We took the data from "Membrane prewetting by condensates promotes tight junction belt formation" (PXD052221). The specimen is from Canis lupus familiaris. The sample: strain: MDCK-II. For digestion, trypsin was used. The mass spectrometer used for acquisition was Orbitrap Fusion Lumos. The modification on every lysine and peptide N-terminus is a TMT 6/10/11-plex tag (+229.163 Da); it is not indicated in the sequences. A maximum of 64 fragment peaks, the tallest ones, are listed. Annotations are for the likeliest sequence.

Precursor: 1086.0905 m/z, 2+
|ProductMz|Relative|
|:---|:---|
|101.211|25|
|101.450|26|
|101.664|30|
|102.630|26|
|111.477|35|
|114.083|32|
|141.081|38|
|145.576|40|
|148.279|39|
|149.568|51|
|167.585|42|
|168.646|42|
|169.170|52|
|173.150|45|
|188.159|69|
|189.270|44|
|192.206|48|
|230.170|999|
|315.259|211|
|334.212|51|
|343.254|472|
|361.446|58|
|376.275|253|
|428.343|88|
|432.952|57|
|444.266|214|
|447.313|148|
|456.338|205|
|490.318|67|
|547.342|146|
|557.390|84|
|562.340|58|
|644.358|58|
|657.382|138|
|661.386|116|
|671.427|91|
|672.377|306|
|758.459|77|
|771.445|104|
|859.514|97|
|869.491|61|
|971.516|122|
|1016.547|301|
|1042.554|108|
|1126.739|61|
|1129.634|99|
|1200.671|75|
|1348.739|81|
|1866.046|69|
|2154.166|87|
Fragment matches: 376.28 is y1 +K, 490.32 is y2 +N, 547.34 is y3 +G, 661.39 is y4 +N, 971.52 is y6 +FY, 1042.55 is y7 +A, 343.25 is b1 +L, 456.34 is b2 +I, 557.39 is b3 +T, 671.43 is b4 +N, 758.46 is b5 +S, 1016.55 is b7 +EE, 1129.63 is b8 +I, 1200.67 is b9 +A, 644.36 is y4-NH3, 869.49 is b6-H2O, 315.26 is a1, 428.34 is a2, 230.17 is whole tag
Peptide: LITNSEEIAFYNGNK
Confidence: very strong
Formula: C92[13C]8H157N21[15N]2O30 | Explained intensity: 62% | Cleavages seen: 12 of 14 | Protein: ATP-binding cassette sub-family D member 3 (ABCD3, A0A8C0Q2L8) | Protein positions: 404-418 | Observed mass: 2170.166 Da | Order not shown by the fragments: F10-Y11